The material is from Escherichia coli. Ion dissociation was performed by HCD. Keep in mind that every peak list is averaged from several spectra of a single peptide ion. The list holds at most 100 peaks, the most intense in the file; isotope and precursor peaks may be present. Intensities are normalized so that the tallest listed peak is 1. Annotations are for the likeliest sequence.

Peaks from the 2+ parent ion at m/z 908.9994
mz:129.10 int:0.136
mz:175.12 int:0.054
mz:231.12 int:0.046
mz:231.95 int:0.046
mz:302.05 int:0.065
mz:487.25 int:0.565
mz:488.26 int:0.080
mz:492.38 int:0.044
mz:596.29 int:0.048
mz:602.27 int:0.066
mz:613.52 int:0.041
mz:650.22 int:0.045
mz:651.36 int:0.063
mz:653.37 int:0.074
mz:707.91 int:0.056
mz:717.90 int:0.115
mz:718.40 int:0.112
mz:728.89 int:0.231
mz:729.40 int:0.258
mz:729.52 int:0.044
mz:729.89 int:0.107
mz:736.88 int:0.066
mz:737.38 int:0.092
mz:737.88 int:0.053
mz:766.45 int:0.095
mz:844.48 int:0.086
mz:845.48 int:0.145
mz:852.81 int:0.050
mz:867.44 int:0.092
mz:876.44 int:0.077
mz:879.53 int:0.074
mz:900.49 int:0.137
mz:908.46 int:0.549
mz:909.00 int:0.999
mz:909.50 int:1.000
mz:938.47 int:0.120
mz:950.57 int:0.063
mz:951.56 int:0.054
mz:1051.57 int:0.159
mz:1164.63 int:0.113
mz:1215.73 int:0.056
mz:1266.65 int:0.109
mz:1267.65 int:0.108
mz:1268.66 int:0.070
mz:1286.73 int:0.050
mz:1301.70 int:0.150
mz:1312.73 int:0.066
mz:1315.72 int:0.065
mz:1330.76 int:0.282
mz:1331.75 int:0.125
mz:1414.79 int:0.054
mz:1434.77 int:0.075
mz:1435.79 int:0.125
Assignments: 487.25 (y4) | 602.27 (y5) | 867.44 (y7) | 938.47 (y8) | 1051.57 (y9) | 1164.63 (y10) | 1301.70 (y11) | 651.36 (y11(2+)) | 1414.79 (y12) | 707.91 (y12(2+)) | 653.37 (b6) | 766.45 (b7) | 879.53 (b8) | 950.57 (b9) | 1215.73 (b11) | 1330.76 (b12) | 129.10 (y1-H2O) | 1312.73 (b12-H2O) | 900.49 (prec-NH3(2+)) | 909.00 (prec(2+)) | 488.26 (y4 13C) | 909.50 (prec(2+) 13C) | 951.56 (b9 13C) | 1331.75 (b12 13C)
Assignment: TTSILHLLAHKDPNEK
Match probability: 0.99
Runners-up: none
Matched intensity: 61% | Source protein: Zinc chaperone YeiR (yeiR, P33030) | Protein positions: 16-31 | Protein's organism: Escherichia coli | Stretches of unproven order: T1-I4, H10-K11, P13-K16